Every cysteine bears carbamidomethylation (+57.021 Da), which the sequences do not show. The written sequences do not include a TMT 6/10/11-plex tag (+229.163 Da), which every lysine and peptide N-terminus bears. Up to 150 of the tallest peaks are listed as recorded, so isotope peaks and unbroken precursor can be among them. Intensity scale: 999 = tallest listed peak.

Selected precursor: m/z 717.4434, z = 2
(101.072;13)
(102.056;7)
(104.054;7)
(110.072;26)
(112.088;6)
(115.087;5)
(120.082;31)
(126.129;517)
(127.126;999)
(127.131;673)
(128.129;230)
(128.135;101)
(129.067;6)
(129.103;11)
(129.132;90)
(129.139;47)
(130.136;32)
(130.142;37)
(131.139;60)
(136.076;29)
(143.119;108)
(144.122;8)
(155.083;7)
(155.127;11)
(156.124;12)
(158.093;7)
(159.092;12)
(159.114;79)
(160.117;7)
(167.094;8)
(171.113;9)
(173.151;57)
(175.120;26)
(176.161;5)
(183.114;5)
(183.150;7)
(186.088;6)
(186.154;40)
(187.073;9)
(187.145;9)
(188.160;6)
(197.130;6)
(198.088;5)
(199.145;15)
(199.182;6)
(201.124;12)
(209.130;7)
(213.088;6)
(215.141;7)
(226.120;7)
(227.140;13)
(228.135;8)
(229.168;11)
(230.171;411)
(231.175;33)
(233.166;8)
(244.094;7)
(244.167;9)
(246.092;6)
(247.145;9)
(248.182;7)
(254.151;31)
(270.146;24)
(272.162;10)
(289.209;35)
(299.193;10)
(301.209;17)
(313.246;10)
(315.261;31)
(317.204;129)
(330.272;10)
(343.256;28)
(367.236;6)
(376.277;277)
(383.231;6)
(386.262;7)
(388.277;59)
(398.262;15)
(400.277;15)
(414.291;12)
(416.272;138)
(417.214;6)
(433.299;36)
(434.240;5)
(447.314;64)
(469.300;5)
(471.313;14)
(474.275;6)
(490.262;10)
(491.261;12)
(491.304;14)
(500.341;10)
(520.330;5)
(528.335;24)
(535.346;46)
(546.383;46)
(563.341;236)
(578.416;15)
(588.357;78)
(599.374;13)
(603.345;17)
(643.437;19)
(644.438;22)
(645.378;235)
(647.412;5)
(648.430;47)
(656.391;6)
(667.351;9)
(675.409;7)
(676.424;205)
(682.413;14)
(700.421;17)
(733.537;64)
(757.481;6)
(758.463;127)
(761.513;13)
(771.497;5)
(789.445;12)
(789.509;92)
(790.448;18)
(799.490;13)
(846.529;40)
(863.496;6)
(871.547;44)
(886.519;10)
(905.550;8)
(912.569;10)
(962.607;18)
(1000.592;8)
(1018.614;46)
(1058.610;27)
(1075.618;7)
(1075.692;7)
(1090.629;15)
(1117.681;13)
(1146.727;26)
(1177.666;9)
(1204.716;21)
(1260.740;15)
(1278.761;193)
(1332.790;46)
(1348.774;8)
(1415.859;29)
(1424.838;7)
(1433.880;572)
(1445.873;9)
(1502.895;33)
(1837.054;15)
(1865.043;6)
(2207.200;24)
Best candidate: SVFIIGPDK [tentative, 50%]; SVFLIGPDK [tentative, 50%]
These differ only by I and L, which have the same mass.
Neutral mass: 1432.872 Da
Annotation for the leading candidate: 120.08 imm(F); 126.13 reporter ion; 127.13 reporter ion; 127.13 reporter ion; 128.13 reporter ion; 128.14 reporter ion; 129.13 reporter ion; 129.14 reporter ion; 130.14 reporter ion; 130.14 reporter ion; 131.14 reporter ion; 143.12 int. IG-28; 144.12 int. IG-28 13C; 155.08 int. GP; 171.11 int. IG; 213.09 int. PD; 230.17 tag ion; 231.18 tag ion 13C; 247.15 int. VF; 289.21 a1; 317.20 b1; 376.28 y1; 388.28 a2; 398.26 b2-18; 416.27 b2; 474.28 y2-17; 491.30 y2; 535.35 a3; 563.34 b3; 588.36 y3; 645.38 y4; 648.43 a4; 676.42 b4; 758.46 y5; 761.51 a5; 771.50 b5-18; 789.51 b5; 846.53 b6; 871.55 y6; 1018.61 y7; 1058.61 b8; 1117.68 y8; 1433.88 p

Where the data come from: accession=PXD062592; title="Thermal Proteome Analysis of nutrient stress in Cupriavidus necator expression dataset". The sample originates from Cupriavidus necator H16. Recorded for this sample: strain: H16; material: cells. The proteins were cleaved with trypsin. MS used: Q Exactive. Fragment peaks have been charge-reduced to 1+ wherever their charge could be determined.